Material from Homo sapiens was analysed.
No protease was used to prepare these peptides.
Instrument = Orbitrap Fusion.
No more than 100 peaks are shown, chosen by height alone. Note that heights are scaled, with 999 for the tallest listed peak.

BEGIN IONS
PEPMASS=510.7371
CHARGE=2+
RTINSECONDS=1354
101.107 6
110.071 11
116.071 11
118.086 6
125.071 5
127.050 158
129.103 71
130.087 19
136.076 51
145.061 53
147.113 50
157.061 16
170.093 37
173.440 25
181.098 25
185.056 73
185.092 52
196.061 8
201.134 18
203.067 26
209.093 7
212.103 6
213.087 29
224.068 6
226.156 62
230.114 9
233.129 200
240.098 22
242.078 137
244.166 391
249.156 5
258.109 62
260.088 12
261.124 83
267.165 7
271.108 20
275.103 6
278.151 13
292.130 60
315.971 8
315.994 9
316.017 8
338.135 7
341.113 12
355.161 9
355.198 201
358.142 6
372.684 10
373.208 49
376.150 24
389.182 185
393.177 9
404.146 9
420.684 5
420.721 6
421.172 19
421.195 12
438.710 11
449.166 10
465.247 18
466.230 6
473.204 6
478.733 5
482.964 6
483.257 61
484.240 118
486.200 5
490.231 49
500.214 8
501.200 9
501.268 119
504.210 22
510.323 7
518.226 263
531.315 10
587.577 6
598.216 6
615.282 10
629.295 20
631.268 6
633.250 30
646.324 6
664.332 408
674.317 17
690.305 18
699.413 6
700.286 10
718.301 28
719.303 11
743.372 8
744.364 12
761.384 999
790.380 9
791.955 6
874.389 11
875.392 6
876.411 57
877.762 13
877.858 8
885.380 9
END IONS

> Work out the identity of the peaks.
101.107  immonium K
127.050  b2-H2O+
129.103  y1-H2O+
130.087  y1-NH3+
136.076  immonium Y
145.061  b2+
147.113  y1+
185.056  internal SD-H2O
185.092  internal DP-CO
203.067  internal SD
213.087  internal DP
226.156  y2-H2O+
230.114  internal QE-CO
233.129  internal PY-CO
240.098  internal QE-H2O
242.078  b3-H2O+
244.166  y2+
258.109  internal QE
260.088  b3+
261.124  internal PY
292.130  internal YQ
355.161  internal QEP
355.198  y3-H2O+
372.684  y6-NH3++
373.208  y3+
376.150  internal DPY
389.182  internal PYQ
421.172  internal YQE
438.710  y7++
483.257  y4-H2O+
484.240  y4-NH3+
501.268  y4+
504.210  internal DPYQ
518.226  internal PYQE
615.282  internal PYQEP
646.324  y5-H2O+
664.332  y5+
743.372  y6-H2O+
744.364  y6-NH3+
761.384  y6+
876.411  y7+

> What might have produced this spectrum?
- GSDPYQEPK 99%

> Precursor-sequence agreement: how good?
Taking 510.7353 as the calculated m/z, the error equals +3.6 ppm.

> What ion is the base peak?
Peak at m/z 761.384, assigned y6+: the last 6 residues (PYQEPK), charge 1+.

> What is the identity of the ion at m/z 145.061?
The identity of the m/z 145.061 peak is b2+: the first 2 residues (GS), charge 1+.